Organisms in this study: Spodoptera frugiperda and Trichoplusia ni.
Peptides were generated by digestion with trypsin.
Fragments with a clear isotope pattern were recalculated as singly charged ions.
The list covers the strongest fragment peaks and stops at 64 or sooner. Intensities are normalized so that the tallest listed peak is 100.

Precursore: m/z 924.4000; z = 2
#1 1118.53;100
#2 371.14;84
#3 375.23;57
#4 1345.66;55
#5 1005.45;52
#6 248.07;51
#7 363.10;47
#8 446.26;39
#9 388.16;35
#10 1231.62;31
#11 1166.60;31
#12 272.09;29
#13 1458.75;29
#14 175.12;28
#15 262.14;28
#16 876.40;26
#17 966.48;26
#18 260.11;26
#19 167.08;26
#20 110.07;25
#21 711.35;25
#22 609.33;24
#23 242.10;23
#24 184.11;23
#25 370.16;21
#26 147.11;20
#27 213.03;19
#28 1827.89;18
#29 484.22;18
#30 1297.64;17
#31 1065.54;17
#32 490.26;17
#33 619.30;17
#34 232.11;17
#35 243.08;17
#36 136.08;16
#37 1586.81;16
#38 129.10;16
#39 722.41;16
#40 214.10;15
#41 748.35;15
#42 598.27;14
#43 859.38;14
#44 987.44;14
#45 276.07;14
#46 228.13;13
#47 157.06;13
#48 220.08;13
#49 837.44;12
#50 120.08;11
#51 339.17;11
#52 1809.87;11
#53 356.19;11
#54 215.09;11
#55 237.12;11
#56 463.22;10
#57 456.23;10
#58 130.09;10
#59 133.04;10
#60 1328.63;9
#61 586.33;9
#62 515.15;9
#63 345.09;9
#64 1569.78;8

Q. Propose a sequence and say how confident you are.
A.
* SC[+57.0215]DSTMTVEDLYALDK [good, 90%]

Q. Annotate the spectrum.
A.
m/z 248.07: b2
m/z 363.10: b3
m/z 446.26: y4
m/z 1166.60: y10
m/z 262.14: y2
m/z 966.48: y8
m/z 609.33: y5
m/z 147.11: y1
m/z 1297.64: y11
m/z 1065.54: y9
m/z 136.08: immonium Y
m/z 129.10: y1-H2O
m/z 722.41: y6
m/z 220.08: a2
m/z 837.44: y7
m/z 463.22: internal DLYA
m/z 130.09: y1-NH3
m/z 133.04: immonium C(cam)
m/z 345.09: b3-H2O

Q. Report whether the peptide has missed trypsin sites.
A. Missed sites: 0.

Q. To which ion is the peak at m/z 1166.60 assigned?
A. For m/z 1166.60, the assignment is y10: the last 10 residues (TVEDLYALDK), charge 1+.